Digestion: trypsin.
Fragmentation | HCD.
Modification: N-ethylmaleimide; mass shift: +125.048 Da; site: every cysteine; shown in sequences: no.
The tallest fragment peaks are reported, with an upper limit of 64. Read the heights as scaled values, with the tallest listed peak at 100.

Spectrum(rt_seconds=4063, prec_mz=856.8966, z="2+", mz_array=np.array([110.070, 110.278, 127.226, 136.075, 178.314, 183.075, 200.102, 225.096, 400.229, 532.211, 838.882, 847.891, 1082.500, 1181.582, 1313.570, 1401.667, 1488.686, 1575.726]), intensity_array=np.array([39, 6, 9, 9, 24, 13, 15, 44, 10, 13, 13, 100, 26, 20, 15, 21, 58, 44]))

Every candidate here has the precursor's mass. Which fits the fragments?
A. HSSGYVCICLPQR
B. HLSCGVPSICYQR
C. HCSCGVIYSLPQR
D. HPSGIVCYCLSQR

Choice A, HSSGYVCICLPQR. The counts of b and y ions that match are 9 for A, 1 for B, 3 for C and 1 for D.

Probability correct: 99%
Fragment matches:
imm(H)	110.070
imm(Y)	136.075
b2+	225.096
y3+	400.229
b5+	532.211
prec-H2O++	847.891
y7+	1082.500
y8+	1181.582
b10+	1313.570
y10+	1401.667
y11+	1488.686
y12+	1575.726